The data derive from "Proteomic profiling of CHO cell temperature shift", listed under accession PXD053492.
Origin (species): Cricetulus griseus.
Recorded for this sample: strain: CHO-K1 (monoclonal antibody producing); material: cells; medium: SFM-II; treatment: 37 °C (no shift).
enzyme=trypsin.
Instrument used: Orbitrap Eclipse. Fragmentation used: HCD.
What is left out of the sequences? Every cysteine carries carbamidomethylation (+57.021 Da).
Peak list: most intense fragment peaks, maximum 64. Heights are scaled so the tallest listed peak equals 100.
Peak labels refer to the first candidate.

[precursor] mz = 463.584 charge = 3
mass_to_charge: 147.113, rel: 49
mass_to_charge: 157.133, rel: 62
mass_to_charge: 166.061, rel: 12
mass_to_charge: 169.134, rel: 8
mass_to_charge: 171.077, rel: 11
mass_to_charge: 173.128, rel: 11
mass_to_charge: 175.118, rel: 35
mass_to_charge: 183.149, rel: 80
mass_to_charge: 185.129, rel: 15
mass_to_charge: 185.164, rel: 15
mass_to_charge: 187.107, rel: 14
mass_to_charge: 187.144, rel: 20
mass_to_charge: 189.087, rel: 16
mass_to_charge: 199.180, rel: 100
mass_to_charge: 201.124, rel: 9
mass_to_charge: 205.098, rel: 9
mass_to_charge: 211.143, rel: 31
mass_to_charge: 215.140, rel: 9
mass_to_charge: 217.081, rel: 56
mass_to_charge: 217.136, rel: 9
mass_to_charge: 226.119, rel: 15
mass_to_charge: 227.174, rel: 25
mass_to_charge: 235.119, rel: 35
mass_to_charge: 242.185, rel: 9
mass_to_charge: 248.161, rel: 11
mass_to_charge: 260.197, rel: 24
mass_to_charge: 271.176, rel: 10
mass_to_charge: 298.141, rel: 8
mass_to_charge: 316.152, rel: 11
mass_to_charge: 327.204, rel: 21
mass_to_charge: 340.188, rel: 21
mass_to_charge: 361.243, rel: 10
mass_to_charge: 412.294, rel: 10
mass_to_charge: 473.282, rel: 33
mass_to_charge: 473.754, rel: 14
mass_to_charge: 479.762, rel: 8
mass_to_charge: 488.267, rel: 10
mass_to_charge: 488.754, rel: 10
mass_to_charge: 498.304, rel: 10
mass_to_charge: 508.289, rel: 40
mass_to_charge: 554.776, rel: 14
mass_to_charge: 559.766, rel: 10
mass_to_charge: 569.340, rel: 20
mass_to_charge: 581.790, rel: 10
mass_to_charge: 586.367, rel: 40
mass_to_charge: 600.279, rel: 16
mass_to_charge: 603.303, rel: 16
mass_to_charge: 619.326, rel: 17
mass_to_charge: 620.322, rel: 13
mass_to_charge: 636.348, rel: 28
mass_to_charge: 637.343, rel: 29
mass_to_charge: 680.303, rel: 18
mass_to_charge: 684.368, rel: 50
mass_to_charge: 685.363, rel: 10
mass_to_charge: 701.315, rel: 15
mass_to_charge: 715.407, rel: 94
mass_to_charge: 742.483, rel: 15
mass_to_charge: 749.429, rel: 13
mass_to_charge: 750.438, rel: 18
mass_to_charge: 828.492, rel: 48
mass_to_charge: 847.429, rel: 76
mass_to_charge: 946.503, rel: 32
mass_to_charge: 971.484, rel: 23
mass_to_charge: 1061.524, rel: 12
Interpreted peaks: a2 (199.180), y7 (847.429), y6 (684.368), y1 (147.113), y8 (946.503), b2 (227.174), y5 (569.340), y8^2+ (473.754), y9 (1061.524), y2 (248.161), internal TDV (316.152), y4 (498.304), y3 (361.243), y10^2+ (581.790), internal TDV-H2O (298.141)
ID: LLTDVYDAHLTK - 99%
Chemical formula: C63H101N15O20
Calculated mass: 1387.7347 Da
Share of listed intensity explained: 28%
Bond coverage: 10 of 11